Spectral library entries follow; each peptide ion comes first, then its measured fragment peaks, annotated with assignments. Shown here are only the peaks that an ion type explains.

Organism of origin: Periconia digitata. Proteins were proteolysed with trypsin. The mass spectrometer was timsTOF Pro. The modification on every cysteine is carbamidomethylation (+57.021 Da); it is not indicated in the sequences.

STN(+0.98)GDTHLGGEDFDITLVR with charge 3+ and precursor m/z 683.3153
274.1830 2 <y2>
304.1080 2 <b3>
405.6680 1 <b8-17^2+>
488.3120 12 <y4>
584.2250 2 <b12-18^2+>
601.3960 6 <y5>
716.4240 6 <y6>
863.4990 5 <y7>
971.9490 2 <y18-18^2+>
978.5150 3 <y8>
1070.4480 2 <b11>
1164.5780 2 <y10>
1185.4650 5 <b12>
1447.5540 10 <b14>
1572.7720 3 <y14>
1687.8030 4 <y15>
1744.8470 10 <y16>
1842.8440 2 <y17-17>
1859.8640 100 <y17>
1960.9189 3 <y18>
2047.9260 54 <parent>
ID confidence: 0.95

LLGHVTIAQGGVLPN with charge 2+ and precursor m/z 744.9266
212.1010 3 <y2-18>
230.1090 15 <y2>
467.2740 2 <b9^2+>
515.7860 5 <b11-17^2+>
556.2990 5 <y6>
603.3310 3 <y12^2+>
678.8990 4 <b14^2+>
716.4420 10 <b7-18>
734.4460 18 <b7>
755.4010 4 <y8>
805.4880 24 <b8>
933.5460 17 <b9>
990.5640 11 <b10>
1047.5861 60 <b11>
1128.6370 4 <b12-18>
1146.6560 84 <b12>
1231.7480 7 <a13>
1259.7390 100 <b13>
ID confidence: 0.99